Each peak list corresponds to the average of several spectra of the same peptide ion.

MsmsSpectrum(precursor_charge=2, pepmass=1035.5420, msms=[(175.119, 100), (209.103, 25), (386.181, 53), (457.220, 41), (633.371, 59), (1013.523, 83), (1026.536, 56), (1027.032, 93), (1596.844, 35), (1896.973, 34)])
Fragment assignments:
y_1 +R: 175.119
y_5: 633.371
b_3 +FTH: 386.181
b_4 +A: 457.220
y_14-NH3: 1596.844
precursor-H2O(2+): 1026.536
precursor-NH3(2+): 1027.032
int HA: 209.103
Leading candidate: FTHAGSYTTTITRPTLFR
Conf.: 0.60
Also possible: none close

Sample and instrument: Sample organism: Escherichia coli. Fragment ions were generated by HCD.